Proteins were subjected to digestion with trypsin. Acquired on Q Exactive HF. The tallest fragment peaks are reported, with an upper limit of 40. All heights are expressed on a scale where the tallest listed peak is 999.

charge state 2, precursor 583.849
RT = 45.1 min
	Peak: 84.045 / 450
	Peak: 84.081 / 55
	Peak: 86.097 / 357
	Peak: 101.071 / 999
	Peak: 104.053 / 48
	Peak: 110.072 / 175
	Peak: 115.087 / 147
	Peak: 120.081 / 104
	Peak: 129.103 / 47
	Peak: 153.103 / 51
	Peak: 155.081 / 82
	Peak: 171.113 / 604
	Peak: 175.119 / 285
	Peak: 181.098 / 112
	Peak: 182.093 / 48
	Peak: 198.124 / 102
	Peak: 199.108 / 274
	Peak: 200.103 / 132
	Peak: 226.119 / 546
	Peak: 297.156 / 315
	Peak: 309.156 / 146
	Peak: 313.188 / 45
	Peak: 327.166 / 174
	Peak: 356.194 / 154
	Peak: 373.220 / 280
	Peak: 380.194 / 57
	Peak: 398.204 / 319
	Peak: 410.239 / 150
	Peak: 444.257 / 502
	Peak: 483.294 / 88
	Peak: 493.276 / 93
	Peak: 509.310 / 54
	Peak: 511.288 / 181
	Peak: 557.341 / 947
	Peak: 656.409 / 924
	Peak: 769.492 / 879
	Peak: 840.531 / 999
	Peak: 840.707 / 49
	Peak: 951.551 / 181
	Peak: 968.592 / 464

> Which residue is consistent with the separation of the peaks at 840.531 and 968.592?
The gap equals 128.061 and corresponds to glutamine (Q), which has a residue mass of 128.059.

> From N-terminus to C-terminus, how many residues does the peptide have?
The peptide has 11 residues.

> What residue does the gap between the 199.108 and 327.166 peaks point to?
Observed difference: 128.058. Matching residue: glutamine (Q). Residue mass: 128.059.

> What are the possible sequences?
TPQALVLAPTR [99%]

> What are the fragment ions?
175.119 y1; 373.220 y3; 444.257 y4; 557.341 y5; 656.409 y6; 769.492 y7; 840.531 y8; 968.592 y9; 199.108 b2; 327.166 b3; 398.204 b4; 511.288 b5; 356.194 y3-NH3; 181.098 b2-H2O; 309.156 b3-H2O; 380.194 b4-H2O; 493.276 b5-H2O; 171.113 a2; 483.294 a5; 198.124 int. PQ-CO; 200.103 int. QA; 226.119 int. PQ; 297.156 int. PQA; 313.188 int. QAL; 410.239 int. PQAL; 509.310 int. PQALV; 84.045 Q-NH3 immonium; 86.097 L/I immonium; 101.071 Q immonium

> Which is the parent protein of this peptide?
ATP-dependent RNA helicase DeaD (deaD, A0AAD4A0C5, Microbacterium maritypicum), residues 81 to 91; the same sequence is also encoded elsewhere (other genes: 1).

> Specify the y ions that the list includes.
y1, y3, y4, y5, y6, y7, y8 and y9.